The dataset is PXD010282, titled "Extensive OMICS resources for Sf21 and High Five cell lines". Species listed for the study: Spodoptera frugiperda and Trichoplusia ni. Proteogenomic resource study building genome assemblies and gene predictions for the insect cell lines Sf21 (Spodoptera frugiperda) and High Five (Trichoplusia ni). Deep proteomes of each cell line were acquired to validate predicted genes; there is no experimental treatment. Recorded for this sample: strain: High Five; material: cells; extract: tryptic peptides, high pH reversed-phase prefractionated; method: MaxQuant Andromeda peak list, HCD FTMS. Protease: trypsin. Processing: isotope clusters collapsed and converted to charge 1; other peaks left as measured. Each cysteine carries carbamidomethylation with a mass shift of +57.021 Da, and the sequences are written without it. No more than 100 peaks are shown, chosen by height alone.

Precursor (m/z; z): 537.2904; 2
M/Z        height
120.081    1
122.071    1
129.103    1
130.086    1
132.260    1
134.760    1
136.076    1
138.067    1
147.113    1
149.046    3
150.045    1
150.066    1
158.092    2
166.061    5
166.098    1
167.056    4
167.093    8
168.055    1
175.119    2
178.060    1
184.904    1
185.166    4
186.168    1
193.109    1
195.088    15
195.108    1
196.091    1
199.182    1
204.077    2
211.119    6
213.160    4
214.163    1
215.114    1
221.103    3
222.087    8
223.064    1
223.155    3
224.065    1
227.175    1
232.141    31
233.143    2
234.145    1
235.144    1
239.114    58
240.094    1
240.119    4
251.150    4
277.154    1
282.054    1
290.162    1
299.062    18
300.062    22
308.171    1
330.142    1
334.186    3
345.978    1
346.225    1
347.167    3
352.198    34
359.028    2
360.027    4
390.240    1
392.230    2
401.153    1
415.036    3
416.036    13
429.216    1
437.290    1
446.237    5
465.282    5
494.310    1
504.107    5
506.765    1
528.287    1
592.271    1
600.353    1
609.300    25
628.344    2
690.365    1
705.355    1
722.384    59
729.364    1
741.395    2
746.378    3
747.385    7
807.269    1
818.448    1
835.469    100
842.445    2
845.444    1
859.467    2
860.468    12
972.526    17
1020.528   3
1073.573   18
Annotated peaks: 175.12 y1 +R | 232.14 y2 +G | 347.17 y3 +D | 446.24 y4 +V | 609.30 y5 +Y | 722.38 y6 +L | 835.47 y7 +L | 972.53 y8 +H | 239.11 b2 +TH | 352.20 b3 +L | 465.28 b4 +L | 628.34 b5 +Y | 842.45 b7 +VD | 158.09 y1-NH3 | 215.11 y2-NH3 | 330.14 y3-NH3 | 592.27 y5-NH3 | 705.36 y6-NH3 | 818.45 y7-NH3 | 221.10 b2-H2O | 334.19 b3-H2O | 211.12 a2 | 437.29 a4 | 600.35 a5 | 528.29 precursor-H2O++ | 1073.57 precursor | 199.18 int LL-CO | 223.16 int HL-CO | 227.18 int LL | 251.15 int HL | 277.15 int LY | 390.24 int LLY | 136.08 Imm-Y | 233.14 y2 isotope | 234.15 y2 2nd isotope | 240.12 b2 isotope
Shortlist:
1. THLLYVDGR: 0.99
Theoretical neutral mass: 1072.5665 Da
Precursor error: -0.3 ppm
Share of listed intensity explained: 70%